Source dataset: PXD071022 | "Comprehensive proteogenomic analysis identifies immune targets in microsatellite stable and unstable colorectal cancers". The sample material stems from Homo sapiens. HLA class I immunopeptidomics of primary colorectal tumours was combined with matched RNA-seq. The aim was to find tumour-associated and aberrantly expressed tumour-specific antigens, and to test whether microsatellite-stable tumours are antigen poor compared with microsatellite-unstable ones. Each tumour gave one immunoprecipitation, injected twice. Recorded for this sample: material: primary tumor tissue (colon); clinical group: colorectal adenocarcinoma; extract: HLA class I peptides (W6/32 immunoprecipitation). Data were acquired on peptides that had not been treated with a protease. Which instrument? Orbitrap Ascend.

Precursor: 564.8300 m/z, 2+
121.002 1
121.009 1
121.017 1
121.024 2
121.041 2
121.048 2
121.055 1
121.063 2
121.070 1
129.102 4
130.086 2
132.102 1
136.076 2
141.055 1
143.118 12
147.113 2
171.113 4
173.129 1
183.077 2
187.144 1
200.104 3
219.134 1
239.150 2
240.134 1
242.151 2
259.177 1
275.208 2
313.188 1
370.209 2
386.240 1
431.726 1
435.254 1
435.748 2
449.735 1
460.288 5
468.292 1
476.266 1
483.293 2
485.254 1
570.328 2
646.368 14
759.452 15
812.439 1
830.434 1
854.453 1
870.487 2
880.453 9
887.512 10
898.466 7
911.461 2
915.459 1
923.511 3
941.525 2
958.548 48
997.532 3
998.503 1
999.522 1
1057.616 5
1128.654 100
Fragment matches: 147.113 is y1, 275.208 is y2, 460.288 is y4, 646.368 is y5, 759.452 is y6, 887.512 is y7, 958.548 is y8, 1057.616 is y9, 171.113 is b2, 242.151 is b3, 370.209 is b4, 483.293 is b5, 854.453 is b8, 129.102 is y1-H2O, 130.086 is y1-NH3, 386.240 is y3-NH3, 870.487 is y7-NH3, 435.748 is y7-NH3++, 941.525 is y8-NH3, 143.118 is a2, 1128.654 is p, 200.104 is int(AQ), 313.188 is int(AQL), 485.254 is int(QLWG)
Likeliest peptide: AVAQLWGQKK
How sure: very high, 99%
Modified residues: none; Elemental formula: C52H85N15O13; Calculated monoisotopic mass: 1127.6451 Da; Precursor error: +0.3 ppm; Cleavages seen: 8 of 9; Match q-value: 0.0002; Species: Homo sapiens; Neutral mass: 1127.645 Da; Order not fixed by the main ion series: G7-Q8